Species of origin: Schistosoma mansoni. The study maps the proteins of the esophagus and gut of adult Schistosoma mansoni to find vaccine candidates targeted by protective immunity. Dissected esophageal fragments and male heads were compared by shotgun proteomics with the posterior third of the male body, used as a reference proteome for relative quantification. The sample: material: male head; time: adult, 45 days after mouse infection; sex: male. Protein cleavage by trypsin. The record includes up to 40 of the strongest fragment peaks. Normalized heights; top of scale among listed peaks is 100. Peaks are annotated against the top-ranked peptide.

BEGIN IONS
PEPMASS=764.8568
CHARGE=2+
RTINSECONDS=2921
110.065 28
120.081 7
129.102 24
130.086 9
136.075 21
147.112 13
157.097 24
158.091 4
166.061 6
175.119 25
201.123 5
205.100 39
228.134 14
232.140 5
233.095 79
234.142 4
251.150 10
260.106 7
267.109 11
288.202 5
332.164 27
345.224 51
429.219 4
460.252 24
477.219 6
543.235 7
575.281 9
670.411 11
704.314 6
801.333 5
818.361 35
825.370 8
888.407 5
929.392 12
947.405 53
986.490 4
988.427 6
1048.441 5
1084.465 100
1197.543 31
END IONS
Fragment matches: y1-NH3 at 158.091; y1 at 175.119; a2 at 205.100; y2 at 232.140; b2 at 233.095; int(IH) at 251.150; int(HE) at 267.109; b3 at 332.164; y3 at 345.224; y4 at 460.252; y5 at 575.281; y6 at 704.314; y7-NH3 at 801.333; y7 at 818.361; y8-H2O at 929.392; y8 at 947.405; y9 at 1084.465; y10 at 1197.543
Proposed sequence: TMVIHENEDDLGR
Confidence: very high
Modifications: none; Molecular formula: C62H101N19O24S; Precursor error: +0.2 ppm; Bonds covered: 11 of 12; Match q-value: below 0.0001; Measured neutral mass: 1527.699 Da; Order not shown by the fragments: T1-M2